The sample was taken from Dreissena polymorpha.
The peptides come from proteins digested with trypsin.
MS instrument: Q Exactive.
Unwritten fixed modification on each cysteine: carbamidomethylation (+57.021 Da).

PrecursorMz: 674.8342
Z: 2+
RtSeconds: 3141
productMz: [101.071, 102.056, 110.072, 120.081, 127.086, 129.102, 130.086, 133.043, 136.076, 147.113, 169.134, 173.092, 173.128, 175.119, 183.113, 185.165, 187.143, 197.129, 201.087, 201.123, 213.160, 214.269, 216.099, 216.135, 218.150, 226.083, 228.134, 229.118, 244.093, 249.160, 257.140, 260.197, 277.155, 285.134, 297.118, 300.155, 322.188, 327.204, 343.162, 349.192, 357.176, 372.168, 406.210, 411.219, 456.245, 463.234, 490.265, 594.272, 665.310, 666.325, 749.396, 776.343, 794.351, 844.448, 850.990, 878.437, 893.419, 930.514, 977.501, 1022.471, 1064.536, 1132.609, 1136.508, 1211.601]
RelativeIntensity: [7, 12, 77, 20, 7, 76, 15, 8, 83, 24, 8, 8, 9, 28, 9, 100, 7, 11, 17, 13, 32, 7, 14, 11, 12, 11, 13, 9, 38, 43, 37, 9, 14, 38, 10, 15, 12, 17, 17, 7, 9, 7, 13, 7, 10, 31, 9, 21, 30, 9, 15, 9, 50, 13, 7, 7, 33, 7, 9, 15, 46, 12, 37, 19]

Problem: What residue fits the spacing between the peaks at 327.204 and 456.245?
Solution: The step is 129.041; glutamate (E) has residue mass 129.043 and matches it.

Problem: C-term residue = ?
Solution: Lysine, written K.

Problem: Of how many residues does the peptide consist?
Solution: A total of 13 residues.

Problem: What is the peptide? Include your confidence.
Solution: VINEVEAMGGMAK
Confidence in the match: 0.99

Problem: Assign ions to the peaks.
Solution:
imm(E): 102.056
y1-H2O: 129.102
y1-NH3: 130.086
y1: 147.113
a2: 185.165
y2-NH3: 201.123
b2: 213.160
y2: 218.150
VEA internal: 300.155
b3: 327.204
NEV internal: 343.162
y3: 349.192
INE internal: 357.176
y4: 406.210
b4: 456.245
y5: 463.234
y6: 594.272
y7: 665.310
precursor-NH3(2+): 666.325
y8-H2O: 776.343
y8: 794.351
y9: 893.419
y10: 1022.471
y11: 1136.508
Likely co-fragmented peptide: HFSVEGQLEFR [z=2] - y1 175.119, b2 285.134, y2 322.188, b3 372.168, y6 749.396, y7 878.437, y8 977.501, y9 1064.536, y10 1211.601